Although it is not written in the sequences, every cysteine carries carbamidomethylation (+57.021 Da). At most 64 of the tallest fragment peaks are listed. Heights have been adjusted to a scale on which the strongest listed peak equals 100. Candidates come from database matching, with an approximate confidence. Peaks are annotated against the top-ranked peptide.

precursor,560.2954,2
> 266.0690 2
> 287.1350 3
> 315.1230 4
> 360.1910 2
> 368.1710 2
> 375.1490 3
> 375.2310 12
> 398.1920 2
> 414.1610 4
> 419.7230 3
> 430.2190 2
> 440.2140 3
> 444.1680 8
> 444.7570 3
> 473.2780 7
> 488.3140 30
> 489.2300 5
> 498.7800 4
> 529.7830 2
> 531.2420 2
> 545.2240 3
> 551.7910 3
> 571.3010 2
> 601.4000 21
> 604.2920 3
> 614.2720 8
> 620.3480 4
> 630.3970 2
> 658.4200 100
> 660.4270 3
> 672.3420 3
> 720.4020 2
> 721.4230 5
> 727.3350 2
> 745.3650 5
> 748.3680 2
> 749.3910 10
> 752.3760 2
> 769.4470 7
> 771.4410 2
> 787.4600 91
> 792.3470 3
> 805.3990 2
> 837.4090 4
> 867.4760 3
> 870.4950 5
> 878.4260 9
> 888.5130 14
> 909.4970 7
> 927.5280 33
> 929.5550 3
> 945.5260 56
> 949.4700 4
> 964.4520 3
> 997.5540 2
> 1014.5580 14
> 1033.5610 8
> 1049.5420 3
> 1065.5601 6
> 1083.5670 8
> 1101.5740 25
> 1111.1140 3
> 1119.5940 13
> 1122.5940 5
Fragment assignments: 375.2310 y3 +SLR; 488.3140 y4 +I; 601.4000 y5 +L; 658.4200 y6 +G; 787.4600 y7 +E; 888.5130 y8 +T; 444.7570 y8++; 945.5260 y9 +G; 745.3650 b8; 769.4470 y7-H2O; 870.4950 y8-H2O; 927.5280 y9-H2O; 1014.5580 y10-H2O; 315.1230 b4-H2O; 444.1680 b5-H2O; 614.2720 b7-H2O; 551.7910 prec-NH3++; 1119.5940 prec; 375.1490 int SGTE
What it could be:
1) SSGTEGLISLR [99%]
Monoisotopic mass: 1118.5932 Da; Mass error: -15.1 ppm; Share of listed intensity explained: 69%; Cleavages seen: 7 of 10; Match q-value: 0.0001; Protein's organism: Periconia digitata; Order taken from the database: S9-R11

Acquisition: This sample is of Periconia digitata origin. Sample details: strain: Y3 (CNCM I-4278); material: mycelium. Proteolysis: trypsin. Acquisition instrument: timsTOF Pro.